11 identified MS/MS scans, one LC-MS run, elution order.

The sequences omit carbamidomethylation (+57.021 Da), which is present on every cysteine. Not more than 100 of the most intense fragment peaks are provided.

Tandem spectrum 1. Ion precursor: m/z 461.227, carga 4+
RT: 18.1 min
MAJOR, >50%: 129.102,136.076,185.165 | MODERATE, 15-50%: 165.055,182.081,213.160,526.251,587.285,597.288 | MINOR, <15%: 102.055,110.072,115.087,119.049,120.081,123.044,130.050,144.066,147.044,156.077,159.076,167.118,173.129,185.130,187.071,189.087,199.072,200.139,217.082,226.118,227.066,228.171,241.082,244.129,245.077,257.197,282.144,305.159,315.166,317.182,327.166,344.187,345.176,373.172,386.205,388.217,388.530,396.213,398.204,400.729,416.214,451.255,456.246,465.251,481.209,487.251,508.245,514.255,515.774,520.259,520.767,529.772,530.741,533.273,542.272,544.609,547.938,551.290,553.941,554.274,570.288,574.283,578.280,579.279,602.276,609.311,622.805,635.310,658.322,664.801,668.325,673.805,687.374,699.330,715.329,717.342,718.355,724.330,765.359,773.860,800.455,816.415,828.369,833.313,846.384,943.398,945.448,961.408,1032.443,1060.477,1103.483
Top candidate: IVKKSEDEEDAAKDTY selected as M+1 (99%)
Mods: none
Peaks accounted for: y1 182.08, y4 526.25, y5 597.29, y6 668.33, b2 213.16, b7 800.46, b7++ 400.73, b8++ 465.25, b9++ 529.77, b10++ 587.29, b11++ 622.81, b12++ 658.32, b14+++ 520.26, b15+++ 553.94, y4-H2O 508.25, y5-H2O 579.28, b8-H2O++ 456.25, b9-H2O++ 520.77, b10-H2O++ 578.28, a2 185.17, internal DA-CO 159.08, internal DA 187.07, internal SE-CO 189.09, internal SE-H2O 199.07, internal AK 200.14, internal SE 217.08, internal ED-H2O 227.07, internal VK 228.17, internal KD 244.13, internal ED 245.08, internal KK 257.20, internal AKD 315.17, internal KSE-H2O 327.17, internal KSE 345.18, internal DAAK 386.21, internal AKDT 416.21, Imm-E 102.06, Imm-Y 136.08, b15+++ isotope 554.27

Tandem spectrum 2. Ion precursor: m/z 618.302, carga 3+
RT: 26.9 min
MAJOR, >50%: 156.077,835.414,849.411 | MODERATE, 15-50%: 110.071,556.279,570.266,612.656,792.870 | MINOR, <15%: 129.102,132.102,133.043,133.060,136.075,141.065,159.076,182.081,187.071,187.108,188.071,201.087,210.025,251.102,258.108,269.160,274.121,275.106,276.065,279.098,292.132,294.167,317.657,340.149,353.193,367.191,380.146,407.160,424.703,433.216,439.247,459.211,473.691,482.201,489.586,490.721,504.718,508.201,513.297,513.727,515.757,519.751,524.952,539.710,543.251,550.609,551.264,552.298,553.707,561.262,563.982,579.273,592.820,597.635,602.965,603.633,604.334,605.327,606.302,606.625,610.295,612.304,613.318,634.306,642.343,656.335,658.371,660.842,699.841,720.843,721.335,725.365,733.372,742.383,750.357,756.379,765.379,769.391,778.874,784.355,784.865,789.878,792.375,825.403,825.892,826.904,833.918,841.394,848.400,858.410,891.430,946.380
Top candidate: ADAEEEQRRLGANSGLH (90%)
Mods: none
Peaks accounted for: y1 156.08, y2 269.16, y15++ 833.92, y15+++ 556.28, y16++ 891.43, b2 187.07, b3 258.11, b9++ 543.25, b13++ 720.84, b15++ 792.87, b16++ 849.41, y12-NH3++ 660.84, y13-NH3++ 725.37, y14-NH3++ 789.88, y15-NH3++ 825.40, b15-NH3++ 784.36, a2 159.08, internal AE 201.09, Imm-H 110.07

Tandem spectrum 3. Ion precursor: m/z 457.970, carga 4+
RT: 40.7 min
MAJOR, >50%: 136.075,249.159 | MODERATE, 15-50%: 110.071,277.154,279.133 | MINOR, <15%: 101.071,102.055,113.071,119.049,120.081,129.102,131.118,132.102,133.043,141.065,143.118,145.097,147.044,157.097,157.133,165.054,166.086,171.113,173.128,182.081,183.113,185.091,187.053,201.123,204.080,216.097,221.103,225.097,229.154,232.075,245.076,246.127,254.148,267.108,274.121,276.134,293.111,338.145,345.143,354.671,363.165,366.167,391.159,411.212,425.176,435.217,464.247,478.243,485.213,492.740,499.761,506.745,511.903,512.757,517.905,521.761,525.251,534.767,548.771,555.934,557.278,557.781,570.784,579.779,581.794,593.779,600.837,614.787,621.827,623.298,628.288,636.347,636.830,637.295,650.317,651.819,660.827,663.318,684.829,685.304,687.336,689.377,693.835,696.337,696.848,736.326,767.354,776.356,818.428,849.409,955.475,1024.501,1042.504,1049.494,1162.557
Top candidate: YLCAPNRHLAEHSPY selected as M+1 (99%)
Mods: only the fixed ones
Peaks accounted for: y1 182.08, y2 279.13, y3 366.17, y11++ 660.83, y12++ 696.34, y13++ 776.36, y13+++ 517.91, b2 277.15, b8++ 506.75, b11++ 663.32, y4-H2O 485.21, y6-H2O 685.30, y11-H2O++ 651.82, y12-H2O++ 687.34, y13-H2O++ 767.35, a2 249.16, internal SP-CO 157.10, internal SP 185.09, internal CA-CO 204.08, internal HS 225.10, internal CA 232.08, internal LC-CO 246.13, internal EH 267.11, internal LC 274.12, internal AEH 338.15, internal AEHS 425.18, Imm-E 102.06, Imm-H 110.07, Imm-C(cam) 133.04, Imm-Y 136.08

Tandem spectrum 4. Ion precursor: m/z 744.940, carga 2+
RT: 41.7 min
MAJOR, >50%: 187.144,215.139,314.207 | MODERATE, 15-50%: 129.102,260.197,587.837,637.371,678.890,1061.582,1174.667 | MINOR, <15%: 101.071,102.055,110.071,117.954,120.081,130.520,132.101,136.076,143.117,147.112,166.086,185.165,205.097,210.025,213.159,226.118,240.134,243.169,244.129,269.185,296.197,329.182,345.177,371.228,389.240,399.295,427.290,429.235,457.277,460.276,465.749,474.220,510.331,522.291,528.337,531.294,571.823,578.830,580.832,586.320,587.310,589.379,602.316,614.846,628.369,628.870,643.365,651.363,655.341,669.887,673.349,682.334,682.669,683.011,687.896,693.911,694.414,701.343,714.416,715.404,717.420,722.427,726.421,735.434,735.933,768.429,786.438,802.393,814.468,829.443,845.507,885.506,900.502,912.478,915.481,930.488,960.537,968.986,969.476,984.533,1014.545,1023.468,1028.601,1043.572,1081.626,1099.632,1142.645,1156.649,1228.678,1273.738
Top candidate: TLVITDKEKAEKL selected as M+1 (99%)
Mods: none
Peaks accounted for: y1 132.10, y2 260.20, y3 389.24, y4 460.28, y6 717.42, y7 845.51, y8 960.54, y9 1061.58, y9++ 531.29, y10 1174.67, y10++ 587.84, y11 1273.74, y11++ 637.37, y12++ 693.91, b2 215.14, b3 314.21, b4 427.29, b5 528.34, b6 643.37, b8 900.50, b9 1028.60, b10 1099.63, b11 1228.68, b11++ 614.85, b12++ 678.89, y2-NH3 243.17, y3-H2O 371.23, y9-H2O 1043.57, y9-H2O++ 522.29, y10-H2O 1156.65, y10-H2O++ 578.83, y11-H2O++ 628.37, b3-H2O 296.20, b5-H2O 510.33, b10-H2O 1081.63, b12-H2O++ 669.89, a2 187.14, a4 399.30, parent-H2O++ 735.43, internal LV-CO 185.17, internal LV 213.16, internal DK 244.13, internal EKA 329.18, internal TDK 345.18, internal VITD 429.24, internal KEKA 457.28, internal TDKE 474.22, Imm-E 102.06, y11-H2O++ isotope 628.87, y12++ isotope 694.41, parent-H2O++ isotope 735.93

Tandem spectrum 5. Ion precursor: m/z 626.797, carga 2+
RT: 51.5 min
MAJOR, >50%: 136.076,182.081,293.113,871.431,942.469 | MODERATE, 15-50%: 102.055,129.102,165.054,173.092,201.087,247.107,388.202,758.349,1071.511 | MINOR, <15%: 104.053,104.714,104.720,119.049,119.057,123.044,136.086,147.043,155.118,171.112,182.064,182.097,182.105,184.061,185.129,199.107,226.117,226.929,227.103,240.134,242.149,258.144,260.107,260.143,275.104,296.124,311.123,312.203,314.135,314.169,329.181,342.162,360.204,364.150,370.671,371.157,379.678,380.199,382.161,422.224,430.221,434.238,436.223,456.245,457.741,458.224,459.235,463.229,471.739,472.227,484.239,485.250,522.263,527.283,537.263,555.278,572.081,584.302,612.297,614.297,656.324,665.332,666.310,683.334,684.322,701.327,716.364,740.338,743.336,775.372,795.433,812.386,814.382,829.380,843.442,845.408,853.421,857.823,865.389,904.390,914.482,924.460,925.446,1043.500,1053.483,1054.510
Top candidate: KMGAPESGLAEY (99%)
Mods: none
Peaks accounted for: y1 182.08, y2 311.12, y3 382.16, y8 865.39, b2 260.14, b4 388.20, b5 485.25, b6 614.30, b7 701.33, b8 758.35, b8++ 379.68, b9 871.43, b9++ 436.22, b10 942.47, b10++ 471.74, b11 1071.51, y2-H2O 293.11, y3-H2O 364.15, b7-H2O++ 342.16, b8-H2O 740.34, b8-H2O++ 370.67, b9-H2O 853.42, b10-H2O 924.46, b10-NH3 925.45, b10-NH3++ 463.23, a4 360.20, a9 843.44, internal GL 171.11, internal AE-CO 173.09, internal LA 185.13, internal PE-CO 199.11, internal AE 201.09, internal GAP 226.12, internal PE 227.10, internal SGL-H2O 240.13, internal GLA 242.15, internal SGL 258.14, internal MGA 260.11, internal PES-H2O 296.12, internal PES 314.14, internal LAE 314.17, internal SGLA 329.18, internal PESG 371.16, internal PESGL 484.24, internal PESGLA 555.28, Imm-E 102.06, Imm-M 104.05, Imm-Y 136.08

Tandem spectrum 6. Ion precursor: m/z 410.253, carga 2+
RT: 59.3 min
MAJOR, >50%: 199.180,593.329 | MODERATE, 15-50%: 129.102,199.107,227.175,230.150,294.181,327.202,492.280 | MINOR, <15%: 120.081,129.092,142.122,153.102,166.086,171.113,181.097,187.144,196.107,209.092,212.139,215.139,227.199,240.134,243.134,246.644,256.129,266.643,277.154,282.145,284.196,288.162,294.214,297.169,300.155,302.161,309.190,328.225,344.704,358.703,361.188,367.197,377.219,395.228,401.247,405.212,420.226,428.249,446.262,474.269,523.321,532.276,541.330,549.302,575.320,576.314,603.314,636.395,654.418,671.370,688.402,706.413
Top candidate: ILTPTKF (99%)
Mods: none
Peaks accounted for: y1 166.09, y2 294.18, y3 395.23, y4 492.28, y4++ 246.64, y5 593.33, y5++ 297.17, y6 706.41, b2 227.18, b3 328.23, b6 654.42, y2-NH3 277.15, y3-H2O 377.22, y4-H2O 474.27, y5-H2O 575.32, y5-H2O++ 288.16, y6-H2O 688.40, y6-H2O++ 344.70, a2 199.18, parent-H2O++ 401.25, internal TP-CO 171.11, internal TP-H2O 181.10, internal LT-CO 187.14, internal TP 199.11, internal TK-H2O 212.14, internal LT 215.14, internal TK 230.15, internal TPT-H2O 282.15, internal TPT 300.16, internal PTK-H2O 309.19, internal PTK 327.20, internal TPTK 428.25, Imm-F 120.08

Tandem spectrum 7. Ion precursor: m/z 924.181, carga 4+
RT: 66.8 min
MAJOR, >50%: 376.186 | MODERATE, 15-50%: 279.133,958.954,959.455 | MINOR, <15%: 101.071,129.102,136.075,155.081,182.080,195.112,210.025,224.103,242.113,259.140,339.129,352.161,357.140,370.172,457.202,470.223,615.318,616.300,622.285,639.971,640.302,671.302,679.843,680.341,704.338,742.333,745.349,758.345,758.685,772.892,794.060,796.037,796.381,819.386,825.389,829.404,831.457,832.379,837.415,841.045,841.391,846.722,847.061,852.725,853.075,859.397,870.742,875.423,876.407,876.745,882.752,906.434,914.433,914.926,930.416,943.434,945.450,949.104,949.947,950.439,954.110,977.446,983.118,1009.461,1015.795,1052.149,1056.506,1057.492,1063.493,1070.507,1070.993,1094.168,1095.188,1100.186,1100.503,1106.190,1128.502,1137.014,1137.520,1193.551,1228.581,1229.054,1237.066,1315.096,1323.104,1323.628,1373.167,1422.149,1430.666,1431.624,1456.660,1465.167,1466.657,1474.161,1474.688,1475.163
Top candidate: QRKSDGENSRTVSVEGDAPGSDLSTAVDSPGSQPPY selected as M+3 (85%); alternatively other (15%)
Mods: none
Peaks accounted for: y1 182.08, y2 279.13, y3 376.19, y7 745.35, y8 832.38, b5 615.32, b12++ 679.84, b14++ 772.89, b15++ 837.42, b18++ 958.95, b22++ 1137.01, b22+++ 758.35, b23++ 1193.55, b23+++ 796.04, b24++ 1237.07, b26++ 1323.10, y11-NH3 1100.50, b17-H2O++ 914.43, b17-NH3++ 914.93, b18-H2O++ 949.95, b18-NH3++ 950.44, b21-H2O++ 1070.51, b21-NH3++ 1070.99, b22-NH3++ 1128.50, b24-NH3++ 1228.58, b29-NH3++ 1465.17, a1 101.07, internal PG 155.08, internal PP 195.11, internal PGS-H2O 224.10, internal PGS 242.11, internal PGSD 357.14, internal PGSQ 370.17, internal PGSDL 470.22, Imm-Y 136.08, b12++ isotope 680.34, b22+++ isotope 758.69, b18++ isotope 959.46, b22++ isotope 1137.52

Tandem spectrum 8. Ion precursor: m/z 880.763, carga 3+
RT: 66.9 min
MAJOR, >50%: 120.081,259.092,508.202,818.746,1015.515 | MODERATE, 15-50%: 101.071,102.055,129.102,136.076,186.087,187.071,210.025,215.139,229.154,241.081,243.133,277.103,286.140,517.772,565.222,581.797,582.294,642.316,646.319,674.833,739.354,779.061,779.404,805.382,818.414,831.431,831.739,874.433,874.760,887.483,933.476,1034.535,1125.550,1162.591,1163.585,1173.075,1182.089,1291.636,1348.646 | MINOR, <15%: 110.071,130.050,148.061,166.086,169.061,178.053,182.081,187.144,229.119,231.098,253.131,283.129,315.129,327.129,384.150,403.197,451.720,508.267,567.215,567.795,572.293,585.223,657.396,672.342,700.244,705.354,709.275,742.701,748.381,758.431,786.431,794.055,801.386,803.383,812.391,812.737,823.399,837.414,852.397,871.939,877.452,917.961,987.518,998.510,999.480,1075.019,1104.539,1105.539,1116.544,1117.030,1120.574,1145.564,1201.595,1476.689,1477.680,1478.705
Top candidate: ADVEARYPLFEGQETGKKETIEE selected as M+1 (99%)
Mods: none
Peaks accounted for: y1 148.06, y2 277.10, y6 748.38, y8 933.48, y9 1034.54, y9++ 517.77, y10 1163.59, y10++ 582.29, y13 1477.68, y13++ 739.35, y16++ 917.96, y17++ 999.48, y21+++ 818.41, b2 187.07, b3 286.14, b6 642.32, b7 805.38, b7++ 403.20, b8++ 451.72, b9 1015.52, b9++ 508.27, b10 1162.59, b10++ 581.80, b11 1291.64, b11++ 646.32, b12 1348.65, b12++ 674.83, b13 1476.69, b14++ 803.38, b19++ 1075.02, b20++ 1125.55, b21++ 1182.09, y1-H2O 130.05, y2-H2O 259.09, y19-NH3++ 1104.54, b2-H2O 169.06, b9-NH3 998.51, b10-NH3 1145.56, b20-H2O++ 1116.54, b20-NH3++ 1117.03, b21-H2O++ 1173.08, parent-H2O+++ 874.43, parent-NH3+++ 874.76, internal GQ 186.09, internal TI-CO 187.14, internal TI 215.14, internal VE 229.12, internal ET 231.10, internal IE 243.13, internal EGQ 315.13, Imm-Q 101.07, Imm-E 102.06, Imm-F 120.08, Imm-Y 136.08, y21+++ isotope 818.75

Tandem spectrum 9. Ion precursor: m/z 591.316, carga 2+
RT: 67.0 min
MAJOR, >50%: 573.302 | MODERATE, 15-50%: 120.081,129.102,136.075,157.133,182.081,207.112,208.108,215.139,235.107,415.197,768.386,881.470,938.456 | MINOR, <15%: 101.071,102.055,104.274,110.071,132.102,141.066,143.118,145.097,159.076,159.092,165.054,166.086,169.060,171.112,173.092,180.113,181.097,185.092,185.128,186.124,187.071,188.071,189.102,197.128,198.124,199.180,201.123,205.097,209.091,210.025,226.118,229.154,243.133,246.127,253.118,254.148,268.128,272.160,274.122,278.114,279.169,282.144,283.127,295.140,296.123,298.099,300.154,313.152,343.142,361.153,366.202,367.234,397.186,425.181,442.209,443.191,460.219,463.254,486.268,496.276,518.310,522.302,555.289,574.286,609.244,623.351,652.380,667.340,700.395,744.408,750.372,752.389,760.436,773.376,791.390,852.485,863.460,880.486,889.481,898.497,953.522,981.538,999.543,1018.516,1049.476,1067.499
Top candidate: EGIITRVETY selected as M+1 (99%)
Mods: none
Peaks accounted for: y1 182.08, y2 283.13, y5 667.34, y6 768.39, y7 881.47, b2 187.07, b3 300.15, b8 898.50, b9 999.54, y6-H2O 750.37, y7-H2O 863.46, b2-H2O 169.06, b3-H2O 282.14, b5-H2O 496.28, b6-H2O 652.38, b8-H2O 880.49, b9-H2O 981.54, a1 102.06, a2 159.08, a3 272.16, internal TRVE 486.27, Imm-Y 136.08

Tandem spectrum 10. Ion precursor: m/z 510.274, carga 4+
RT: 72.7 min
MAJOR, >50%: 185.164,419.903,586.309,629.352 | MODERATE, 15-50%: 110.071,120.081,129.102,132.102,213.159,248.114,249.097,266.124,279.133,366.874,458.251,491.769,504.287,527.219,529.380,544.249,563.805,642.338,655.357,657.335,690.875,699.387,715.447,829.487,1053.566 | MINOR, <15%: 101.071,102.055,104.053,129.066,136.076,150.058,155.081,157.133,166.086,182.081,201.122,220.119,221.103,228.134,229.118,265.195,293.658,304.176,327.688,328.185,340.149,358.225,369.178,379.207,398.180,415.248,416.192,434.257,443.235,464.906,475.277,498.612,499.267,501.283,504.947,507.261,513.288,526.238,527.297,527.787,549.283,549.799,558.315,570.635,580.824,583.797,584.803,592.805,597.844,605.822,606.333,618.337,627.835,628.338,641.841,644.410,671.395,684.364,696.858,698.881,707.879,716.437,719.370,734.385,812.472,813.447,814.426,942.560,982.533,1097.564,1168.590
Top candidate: VIDPAKRISVDDALQHPY selected as M+1 (99%)
Mods: none
Peaks accounted for: y1 182.08, y2 279.13, y3 416.19, y4 544.25, y5 657.34, y15+++ 570.64, b2 213.16, b3 328.19, b11++ 597.84, b12++ 655.36, b13++ 690.88, b14+++ 498.61, y3-H2O 398.18, y4-H2O 526.24, y4-NH3 527.22, b6-NH3++ 304.18, a2 185.16, internal LQH 379.21, Imm-Q 101.07, Imm-H 110.07, Imm-Y 136.08

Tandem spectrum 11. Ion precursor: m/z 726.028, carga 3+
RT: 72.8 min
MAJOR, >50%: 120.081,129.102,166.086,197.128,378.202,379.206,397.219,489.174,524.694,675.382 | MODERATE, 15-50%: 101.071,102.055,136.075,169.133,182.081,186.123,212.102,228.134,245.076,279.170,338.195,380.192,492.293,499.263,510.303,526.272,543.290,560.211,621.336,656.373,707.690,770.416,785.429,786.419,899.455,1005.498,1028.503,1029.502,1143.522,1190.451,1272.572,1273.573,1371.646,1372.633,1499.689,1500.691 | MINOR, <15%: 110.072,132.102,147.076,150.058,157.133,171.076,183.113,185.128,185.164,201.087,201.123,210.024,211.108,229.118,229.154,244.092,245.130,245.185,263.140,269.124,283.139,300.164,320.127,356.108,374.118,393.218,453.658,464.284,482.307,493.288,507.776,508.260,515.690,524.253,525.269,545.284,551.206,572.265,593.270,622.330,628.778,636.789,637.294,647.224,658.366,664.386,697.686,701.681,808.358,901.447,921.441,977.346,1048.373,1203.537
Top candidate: GTREVLNEEDEVQPNGKIF selected as M+2 (98%)
Mods: none
Peaks accounted for: y1 166.09, y2 279.17, y4 464.28, y6 675.38, y6++ 338.20, b5 543.29, b6 656.37, b7 770.42, b8 899.46, b9 1028.50, b10 1143.52, b10++ 572.27, b11 1272.57, b11++ 636.79, b12 1371.65, b13 1499.69, y7-NH3 786.42, y13-H2O 1500.69, y16-H2O++ 921.44, b5-H2O 525.27, b5-H2O++ 263.14, internal PNG 269.12, internal NGK 300.16, internal EED-H2O 356.11, internal EED 374.12, internal PNGK 397.22, internal PNGKI 510.30, Imm-Q 101.07, Imm-E 102.06, Imm-F 120.08, b5-H2O isotope 526.27, b11++ isotope 637.29, b9 isotope 1029.50, b11 isotope 1273.57

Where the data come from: Sample origin: Homo sapiens. Sarkosyl-insoluble filaments were extracted from cortex of individuals with FTLD-TDP Type C and analysed by chymotryptic peptide mass spectrometry. The aim was to identify the proteins that make up the filaments, including ANXA11 together with TDP-43. Runs are STAGE-tip peptide fractions from two individuals. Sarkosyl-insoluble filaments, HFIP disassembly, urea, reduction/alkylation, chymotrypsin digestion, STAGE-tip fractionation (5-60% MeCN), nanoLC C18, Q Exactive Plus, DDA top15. The sample: material: prefrontal cortex, sarkosyl-insoluble filament extract; clinical group: FTLD-TDP type C; extract: sarkosyl-insoluble, chymotrypsin digest; fraction: 1. Enzyme: chymotrypsin. Measured on Q Exactive Plus (HCD).